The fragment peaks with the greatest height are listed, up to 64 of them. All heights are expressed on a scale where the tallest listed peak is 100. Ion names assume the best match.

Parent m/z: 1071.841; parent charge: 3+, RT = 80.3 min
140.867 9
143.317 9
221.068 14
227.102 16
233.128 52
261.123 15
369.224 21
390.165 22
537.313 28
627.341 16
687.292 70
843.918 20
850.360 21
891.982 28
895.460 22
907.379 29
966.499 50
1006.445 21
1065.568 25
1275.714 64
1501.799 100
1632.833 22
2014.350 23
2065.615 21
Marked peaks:
y3	369.224
y5	537.313
y8	895.460
y9	966.499
y10	1065.568
y12	1275.714
y14	1501.799
y15	1632.833
b6	687.292
b7	850.360
b8	907.379
b9	1006.445
int(EP)	227.102
int(PY-CO)	233.128
int(PY)	261.123
int(EPY)	390.165
Likeliest peptide: (cam)-VSAENEYGVGEPYEMPEPIVATEQPAPPR, probability 35%
Precursor neutral mass: 3212.501 Da

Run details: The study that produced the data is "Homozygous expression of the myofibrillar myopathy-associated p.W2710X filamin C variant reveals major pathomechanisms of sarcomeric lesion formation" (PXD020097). Sample source (organism): Mus musculus. Digestion: trypsin. What were the spectra measured on? Q Exactive.